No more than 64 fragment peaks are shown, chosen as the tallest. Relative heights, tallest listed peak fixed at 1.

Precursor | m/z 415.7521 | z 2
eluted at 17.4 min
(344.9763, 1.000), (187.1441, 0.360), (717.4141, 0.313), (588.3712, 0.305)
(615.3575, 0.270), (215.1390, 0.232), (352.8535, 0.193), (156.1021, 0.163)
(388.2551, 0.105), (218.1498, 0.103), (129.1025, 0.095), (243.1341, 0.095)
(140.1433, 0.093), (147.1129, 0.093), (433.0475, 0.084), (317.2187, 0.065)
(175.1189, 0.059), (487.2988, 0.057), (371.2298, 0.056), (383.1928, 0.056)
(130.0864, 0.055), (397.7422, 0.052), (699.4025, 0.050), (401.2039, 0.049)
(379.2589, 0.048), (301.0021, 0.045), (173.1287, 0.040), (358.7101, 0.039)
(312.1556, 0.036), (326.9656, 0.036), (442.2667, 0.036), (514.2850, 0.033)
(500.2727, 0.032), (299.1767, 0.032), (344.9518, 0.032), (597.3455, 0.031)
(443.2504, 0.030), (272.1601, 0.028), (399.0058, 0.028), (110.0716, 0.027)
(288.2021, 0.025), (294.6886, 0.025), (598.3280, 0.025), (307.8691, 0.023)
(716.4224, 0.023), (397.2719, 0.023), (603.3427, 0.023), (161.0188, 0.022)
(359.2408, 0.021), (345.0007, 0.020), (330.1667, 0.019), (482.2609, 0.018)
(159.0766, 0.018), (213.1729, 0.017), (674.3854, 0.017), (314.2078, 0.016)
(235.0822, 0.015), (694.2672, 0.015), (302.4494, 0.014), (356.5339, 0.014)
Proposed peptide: ELSLAVAK
Chance of being right: 30%
Next best: LEK(+72.02)AGIK, probability 25%; LEK(+72.02)AGLK, probability 25%
Ion assignments (top candidate): y1 147.11, y2 218.15, y3 317.22, y4 388.26, y6 588.37, y6++ 294.69, b2 243.13, b3 330.17, b4 443.25, b5 514.29, y1-H2O 129.10, y1-NH3 130.09, y4-NH3 371.23, b3-H2O 312.16, a2 215.14, internal SLA 272.16, internal LSL 314.21

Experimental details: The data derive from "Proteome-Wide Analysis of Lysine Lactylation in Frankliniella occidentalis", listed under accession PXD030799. Sample species: Frankliniella sp. BIOUG14947-G11. Survey of lysine lactylation across the proteome of the western flower thrips, a vector of plant viruses. Whole thrips proteins were digested and lactylated peptides were enriched with an anti-lactyllysine antibody; there are no experimental groups. Sample details: material: whole insect; extract: anti-lactyllysine immunoaffinity enrichment. Enzymatic digestion was performed using trypsin. Tandem mass spectra were obtained on Q Exactive HF by means of HCD fragmentation.